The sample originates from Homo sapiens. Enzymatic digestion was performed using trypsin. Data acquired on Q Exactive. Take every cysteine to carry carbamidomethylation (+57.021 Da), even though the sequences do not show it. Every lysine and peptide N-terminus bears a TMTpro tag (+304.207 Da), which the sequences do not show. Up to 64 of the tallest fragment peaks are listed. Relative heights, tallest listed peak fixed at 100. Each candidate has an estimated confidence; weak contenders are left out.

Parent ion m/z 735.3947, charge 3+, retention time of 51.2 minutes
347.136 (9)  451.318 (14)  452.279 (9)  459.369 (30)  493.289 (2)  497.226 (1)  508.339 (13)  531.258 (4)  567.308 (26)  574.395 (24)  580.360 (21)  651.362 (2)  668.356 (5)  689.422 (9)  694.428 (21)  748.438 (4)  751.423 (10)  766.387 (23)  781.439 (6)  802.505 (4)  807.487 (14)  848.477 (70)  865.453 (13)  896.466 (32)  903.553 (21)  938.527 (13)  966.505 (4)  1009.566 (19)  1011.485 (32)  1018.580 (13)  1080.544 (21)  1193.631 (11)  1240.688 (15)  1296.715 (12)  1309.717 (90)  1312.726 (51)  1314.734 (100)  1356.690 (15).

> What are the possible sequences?
TSASDVTNIYPGDAGK
How sure: 0.99
Runners-up: none close

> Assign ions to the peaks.
- 451.32: y1
- 493.29: b2
- 508.34: y2
- 651.36: b4
- 751.42: y5
- 766.39: b5
- 848.48: y6
- 865.45: b6
- 966.51: b7
- 1080.54: b8
- 1193.63: b9
- 1356.69: b10

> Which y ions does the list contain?
y1, y2, y5 and y6.

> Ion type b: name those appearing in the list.
b2, b4, b5, b6, b7, b8, b9 and b10.